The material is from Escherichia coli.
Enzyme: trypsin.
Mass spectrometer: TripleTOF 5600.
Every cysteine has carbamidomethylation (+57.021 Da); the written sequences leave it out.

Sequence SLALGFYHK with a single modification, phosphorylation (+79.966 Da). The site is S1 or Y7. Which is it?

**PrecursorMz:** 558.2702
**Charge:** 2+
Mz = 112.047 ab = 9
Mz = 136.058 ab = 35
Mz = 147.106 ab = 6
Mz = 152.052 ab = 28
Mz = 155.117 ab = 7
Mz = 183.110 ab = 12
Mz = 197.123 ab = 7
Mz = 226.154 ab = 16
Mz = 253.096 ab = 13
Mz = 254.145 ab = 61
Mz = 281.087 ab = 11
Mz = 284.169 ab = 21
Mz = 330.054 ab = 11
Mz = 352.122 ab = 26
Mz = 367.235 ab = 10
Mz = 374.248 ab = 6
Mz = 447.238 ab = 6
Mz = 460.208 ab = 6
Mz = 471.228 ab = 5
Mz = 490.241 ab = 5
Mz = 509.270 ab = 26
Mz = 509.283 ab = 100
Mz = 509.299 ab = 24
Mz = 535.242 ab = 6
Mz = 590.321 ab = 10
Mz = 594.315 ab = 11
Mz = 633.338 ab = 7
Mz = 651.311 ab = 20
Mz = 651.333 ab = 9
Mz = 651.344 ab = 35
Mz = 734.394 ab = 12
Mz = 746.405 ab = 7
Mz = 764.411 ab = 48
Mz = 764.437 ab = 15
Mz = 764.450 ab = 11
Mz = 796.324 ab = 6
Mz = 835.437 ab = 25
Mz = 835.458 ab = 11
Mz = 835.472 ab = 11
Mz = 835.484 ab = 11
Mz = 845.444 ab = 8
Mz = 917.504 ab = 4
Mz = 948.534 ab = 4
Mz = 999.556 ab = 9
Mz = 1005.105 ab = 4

Site: S1. Peptide: S(ph)LALGFYHK. Take b3 at 352.122, y6 at 764.411 and y7 at 835.437: this evidence fits S1 and not Y7.

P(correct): 0.99
Interpreted peaks:
| m/z | ion |
|---|---|
| 509.283 | precursor-H3PO4 2+ |
| 764.411 | y6 |
| 352.122 | b3 |
| 835.437 | y7 |
| 284.169 | y2 |
| 253.096 | a2 |
| 183.110 | b2-H3PO4 |
| 734.394 | b7-H3PO4 |
| 281.087 | b2 |
| 594.315 | y4 |
| 367.235 | b4-H3PO4 |
| 651.333 | y5 |
| 447.238 | y3 |
| 948.534 | y8 |